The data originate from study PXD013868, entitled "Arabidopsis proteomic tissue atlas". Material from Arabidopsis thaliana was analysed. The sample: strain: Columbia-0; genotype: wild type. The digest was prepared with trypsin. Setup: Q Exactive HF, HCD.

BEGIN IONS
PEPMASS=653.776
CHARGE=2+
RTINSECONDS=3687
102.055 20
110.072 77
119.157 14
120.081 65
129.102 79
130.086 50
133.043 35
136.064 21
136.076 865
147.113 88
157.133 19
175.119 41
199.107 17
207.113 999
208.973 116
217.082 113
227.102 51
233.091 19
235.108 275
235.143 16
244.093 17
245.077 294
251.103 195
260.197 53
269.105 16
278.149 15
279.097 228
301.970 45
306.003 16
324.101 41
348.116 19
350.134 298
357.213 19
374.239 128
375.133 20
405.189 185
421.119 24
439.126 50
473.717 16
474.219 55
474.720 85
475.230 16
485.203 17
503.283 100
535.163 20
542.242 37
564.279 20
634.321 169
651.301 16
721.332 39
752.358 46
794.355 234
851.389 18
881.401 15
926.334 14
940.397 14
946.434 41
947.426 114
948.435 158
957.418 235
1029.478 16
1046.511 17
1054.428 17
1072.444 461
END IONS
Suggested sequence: AYDYC(+57.02)MENLK
Probability correct: 99%
Modified residues: carbamidomethylation on C5
Calculated mass: 1305.5370 Da
Share of listed intensity explained: 71%
Backbone bonds with an ion: 8 of 9
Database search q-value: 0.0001
Precursor neutral mass: 1305.537 Da
Fragment ions:
- imm. E, 102.06
- y1-H2O, 129.10
- y1-NH3, 130.09
- imm. C(cam), 133.04
- imm. Y, 136.08
- y1, 147.11
- a2, 207.11
- b2, 235.11
- internal-EN, 244.09
- internal-YD-CO, 251.10
- y2, 260.20
- internal-YD, 279.10
- internal-YC(+57.02), 324.10
- b3, 350.13
- y3-NH3, 357.21
- y3, 374.24
- internal-MEN, 375.13
- internal-C(+57.02)ME, 421.12
- internal-DYC(+57.02), 439.13
- y4, 503.28
- internal-C(+57.02)MEN, 535.16
- y5, 634.32
- y6, 794.36
- y7-NH3, 940.40
- y7, 957.42
- y8-H2O, 1054.43
- y8, 1072.44